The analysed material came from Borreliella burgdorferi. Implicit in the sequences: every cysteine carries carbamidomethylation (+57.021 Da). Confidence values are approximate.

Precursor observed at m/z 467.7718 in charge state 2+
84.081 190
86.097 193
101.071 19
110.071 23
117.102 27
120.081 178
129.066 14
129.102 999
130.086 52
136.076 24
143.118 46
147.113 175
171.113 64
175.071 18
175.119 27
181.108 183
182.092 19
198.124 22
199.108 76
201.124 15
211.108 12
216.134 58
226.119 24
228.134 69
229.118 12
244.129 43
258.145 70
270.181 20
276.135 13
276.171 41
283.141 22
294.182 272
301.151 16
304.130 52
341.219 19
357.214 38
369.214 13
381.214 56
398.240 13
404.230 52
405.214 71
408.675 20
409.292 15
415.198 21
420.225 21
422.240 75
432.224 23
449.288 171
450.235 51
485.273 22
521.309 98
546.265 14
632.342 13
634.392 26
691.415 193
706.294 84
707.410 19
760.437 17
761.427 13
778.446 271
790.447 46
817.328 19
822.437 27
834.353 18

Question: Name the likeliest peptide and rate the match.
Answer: KN(+0.98)GLKM(+15.99)VK (high, 99%)

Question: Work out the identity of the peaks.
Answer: 84.08 K-NH3 immonium; 86.10 L/I immonium; 129.10 y1-H2O; 130.09 y1-NH3; 147.11 y1; 199.11 b4-NH3++; 216.13 a2; 226.12 b2-H2O; 244.13 b2; 283.14 b3-H2O; 301.15 b3; 521.31 y4; 634.39 y5; 691.42 y6

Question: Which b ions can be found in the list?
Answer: b2 and b3.

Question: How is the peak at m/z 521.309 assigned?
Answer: m/z 521.309 is y4: the last 4 residues (KMVK), charge 1+.

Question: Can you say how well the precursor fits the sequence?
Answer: -2.9 ppm, based on a calculated m/z of 467.7731.

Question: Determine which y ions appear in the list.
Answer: y1, y4, y5 and y6.